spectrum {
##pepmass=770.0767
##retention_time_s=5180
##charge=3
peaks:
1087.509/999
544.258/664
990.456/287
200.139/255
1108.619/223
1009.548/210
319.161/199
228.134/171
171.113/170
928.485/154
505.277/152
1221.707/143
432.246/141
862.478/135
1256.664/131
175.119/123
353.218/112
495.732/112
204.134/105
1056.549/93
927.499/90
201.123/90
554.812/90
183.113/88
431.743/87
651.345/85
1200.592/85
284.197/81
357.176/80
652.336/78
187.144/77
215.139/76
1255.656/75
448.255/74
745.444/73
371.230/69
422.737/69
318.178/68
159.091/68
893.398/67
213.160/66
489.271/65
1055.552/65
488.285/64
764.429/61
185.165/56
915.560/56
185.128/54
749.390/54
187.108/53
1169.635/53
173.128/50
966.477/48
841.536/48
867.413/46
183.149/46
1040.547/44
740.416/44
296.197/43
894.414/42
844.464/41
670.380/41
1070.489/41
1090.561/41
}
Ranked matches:
1. KHPDAVTIFVLPPSMEELER (90%)
Formula: C104H166N26O31S
Calculated mass: 2307.1933 Da
Mass error: +6.5 ppm
Matched intensity: 58%
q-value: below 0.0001
Taxon: Myxococcus xanthus
Measured neutral mass: 2307.208 Da
Fragment annotation: {"175.119": "y1", "893.398": "y7", "990.456": "y8", "495.732": "y8++", "1087.509": "y9", "544.258": "y9++", "1200.592": "y10", "1090.561": "y19++", "749.390": "b7", "862.478": "b8", "431.743": "b8++", "1009.548": "b9", "505.277": "b9++", "1108.619": "b10", "554.812": "b10++", "1221.707": "b11", "1070.489": "y9-NH3", "844.464": "b8-H2O", "422.737": "b8-H2O++", "171.113": "internal AV", "173.128": "internal VT-CO", "183.113": "internal VT-H2O", "185.165": "internal VL-CO", "187.144": "internal TI-CO", "201.123": "internal VT", "213.160": "internal VL", "215.139": "internal TI"}

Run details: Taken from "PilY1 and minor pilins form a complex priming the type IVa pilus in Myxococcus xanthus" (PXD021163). Derived from Myxococcus xanthus DK 1622. Sample conditions: strain: DK1622 derivative. Digestion protease: trypsin. The experiment used Q Exactive as its mass spectrometer.